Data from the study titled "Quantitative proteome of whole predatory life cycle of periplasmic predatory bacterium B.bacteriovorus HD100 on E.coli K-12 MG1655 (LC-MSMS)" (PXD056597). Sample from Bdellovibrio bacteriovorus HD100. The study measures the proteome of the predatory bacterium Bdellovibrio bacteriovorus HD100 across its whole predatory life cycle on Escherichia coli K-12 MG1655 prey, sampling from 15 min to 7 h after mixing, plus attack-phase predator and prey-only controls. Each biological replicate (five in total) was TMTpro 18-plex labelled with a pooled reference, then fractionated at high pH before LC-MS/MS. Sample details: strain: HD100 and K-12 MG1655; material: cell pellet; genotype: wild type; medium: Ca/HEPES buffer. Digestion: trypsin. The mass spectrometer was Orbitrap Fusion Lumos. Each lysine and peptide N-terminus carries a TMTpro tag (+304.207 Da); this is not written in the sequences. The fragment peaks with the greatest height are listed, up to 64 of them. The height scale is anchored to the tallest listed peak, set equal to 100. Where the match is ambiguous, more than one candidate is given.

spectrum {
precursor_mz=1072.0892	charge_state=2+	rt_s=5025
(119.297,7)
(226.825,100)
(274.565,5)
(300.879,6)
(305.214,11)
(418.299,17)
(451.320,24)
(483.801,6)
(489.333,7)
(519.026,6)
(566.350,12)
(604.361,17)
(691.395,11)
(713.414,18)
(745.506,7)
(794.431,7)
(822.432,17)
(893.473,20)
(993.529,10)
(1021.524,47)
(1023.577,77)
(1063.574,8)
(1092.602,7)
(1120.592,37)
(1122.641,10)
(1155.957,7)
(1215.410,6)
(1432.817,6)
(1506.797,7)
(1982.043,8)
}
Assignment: LADSMAQVPNVFDK (99%)
Molecular formula: C83[13C]14H157N19[15N]4O28S; Theoretical neutral mass: 2142.1640 Da; Precursor error: -0.1 ppm; Matched intensity: 66%; Backbone bonds with an ion: 11 of 13; Source protein: PilC bacterial type II secretion system protein (pilC, Q6MMW2); Location: 118-131; Protein's organism: Bdellovibrio bacteriovorus; Observed mass: 2142.164 Da; Order not shown by the fragments: P9-V11
Assignments: whole tag = 305.214, b1 = 418.299, y1 = 451.320, b2 = 489.333, y2 = 566.350, b3 = 604.361, b4 = 691.395, y3 = 713.414, b5 = 822.432, b6 = 893.473, a7 = 993.529, b7 = 1021.524, y6 = 1023.577, precursor-NH3²⁺ = 1063.574, a8 = 1092.602, b8 = 1120.592, y7 = 1122.641